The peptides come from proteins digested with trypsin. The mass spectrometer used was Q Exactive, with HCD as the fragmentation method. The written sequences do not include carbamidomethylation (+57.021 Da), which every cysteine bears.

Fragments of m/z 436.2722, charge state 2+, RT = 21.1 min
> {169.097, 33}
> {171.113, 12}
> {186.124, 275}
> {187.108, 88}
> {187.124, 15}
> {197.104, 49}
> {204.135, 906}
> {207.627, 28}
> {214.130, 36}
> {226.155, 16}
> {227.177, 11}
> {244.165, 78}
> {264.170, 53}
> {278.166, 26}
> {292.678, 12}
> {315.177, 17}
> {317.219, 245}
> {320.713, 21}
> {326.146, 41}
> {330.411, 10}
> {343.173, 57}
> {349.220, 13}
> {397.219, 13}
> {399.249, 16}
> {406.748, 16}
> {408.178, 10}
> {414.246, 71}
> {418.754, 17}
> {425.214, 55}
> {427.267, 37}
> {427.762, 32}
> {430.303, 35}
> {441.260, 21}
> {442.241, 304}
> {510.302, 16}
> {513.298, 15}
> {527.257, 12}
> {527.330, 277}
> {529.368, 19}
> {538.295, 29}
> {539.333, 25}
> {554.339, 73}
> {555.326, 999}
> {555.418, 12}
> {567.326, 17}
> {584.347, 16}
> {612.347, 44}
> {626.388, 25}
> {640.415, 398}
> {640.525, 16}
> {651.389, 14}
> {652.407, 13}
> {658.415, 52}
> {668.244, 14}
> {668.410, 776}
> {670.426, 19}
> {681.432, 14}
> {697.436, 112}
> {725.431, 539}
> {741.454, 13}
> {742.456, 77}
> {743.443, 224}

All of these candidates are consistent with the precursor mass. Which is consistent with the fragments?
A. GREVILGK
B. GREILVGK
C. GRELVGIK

Chosen: A (GREVILGK). Ion matches (b and y): 12 for A, 7 for B and 9 for C.

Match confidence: 99%
Assignments: 171.113 is LG internal; 186.124 is y2-H2O; 187.108 is y2-NH3; 197.104 is b2-NH3; 204.135 is y2; 214.130 is b2; 227.177 is IL internal; 278.166 is b5++; 315.177 is a3; 317.219 is y3; 326.146 is b3-NH3; 343.173 is b3; 399.249 is y7-NH3++; 414.246 is a4; 425.214 is b4-NH3; 427.267 is precursor-H2O++; 427.762 is precursor-NH3++; 430.303 is y4; 442.241 is b4; 527.330 is a5; 529.368 is y5; 538.295 is b5-NH3; 555.326 is b5; 640.415 is a6; 651.389 is b6-NH3; 658.415 is y6; 668.410 is b6; 697.436 is a7; 725.431 is b7